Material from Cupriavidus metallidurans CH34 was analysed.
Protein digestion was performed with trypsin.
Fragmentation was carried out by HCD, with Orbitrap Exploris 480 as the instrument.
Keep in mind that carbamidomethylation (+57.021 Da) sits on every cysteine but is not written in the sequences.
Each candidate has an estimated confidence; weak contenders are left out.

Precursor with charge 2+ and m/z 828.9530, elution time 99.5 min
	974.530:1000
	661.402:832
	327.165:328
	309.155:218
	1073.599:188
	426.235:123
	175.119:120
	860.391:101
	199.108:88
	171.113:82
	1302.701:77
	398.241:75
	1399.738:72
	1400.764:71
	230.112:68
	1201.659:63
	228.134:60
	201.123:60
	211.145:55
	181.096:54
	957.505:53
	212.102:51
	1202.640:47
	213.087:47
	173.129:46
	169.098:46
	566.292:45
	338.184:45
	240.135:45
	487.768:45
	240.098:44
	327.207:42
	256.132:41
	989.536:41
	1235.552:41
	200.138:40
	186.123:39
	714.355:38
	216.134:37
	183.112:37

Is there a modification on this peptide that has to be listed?
No, none to report.

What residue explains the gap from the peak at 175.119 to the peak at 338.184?
Peak-to-peak difference 163.065; matches tyrosine (Y), residue mass 163.063.

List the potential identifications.
GSLPTQVPTDPLIYR (confidence 99%)

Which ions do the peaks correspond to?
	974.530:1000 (y8)
	661.402:832 (y5)
	327.165:328 (internal PTQ)
	309.155:218 (internal PTQ-18)
	1073.599:188 (y9)
	426.235:123 (internal PTQV)
	175.119:120 (y1)
	860.391:101 (?)
	199.108:88 (internal PT)
	171.113:82 (internal PT-28)
	1302.701:77 (y11)
	398.241:75 (?)
	1399.738:72 (?)
	1400.764:71 (?)
	230.112:68 (internal TQ)
	1201.659:63 (y10)
	228.134:60 (internal QV)
	201.123:60 (internal SL)
	211.145:55 (internal LP)
	181.096:54 (internal PT-18)
	957.505:53 (y8-17)
	212.102:51 (internal TQ-18)
	1202.640:47 (?)
	213.087:47 (internal DP)
	173.129:46 (internal SL-28)
	169.098:46 (?)
	566.292:45 (b6-18)
	338.184:45 (y2)
	240.135:45 (b3-18)
	487.768:45 (y8^2)
	240.098:44 (?)
	327.207:42 (?)
	256.132:41 (?)
	989.536:41 (?)
	1235.552:41 (?)
	200.138:40 (internal QV-28)
	186.123:39 (?)
	714.355:38 (?)
	216.134:37 (?)
	183.112:37 (internal SL-18)

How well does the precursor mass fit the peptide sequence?
Theoretical m/z 828.9514; mass error +1.9 ppm.

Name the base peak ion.
m/z 974.530 is labelled y8, which refers to the last 8 residues (PTDPLIYR), charge 1+.

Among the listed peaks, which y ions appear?
y1, y2, y5, y8, y9, y10 and y11.

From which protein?
Cyanate hydratase (cynS, Q1LAV3), residues 60 to 74.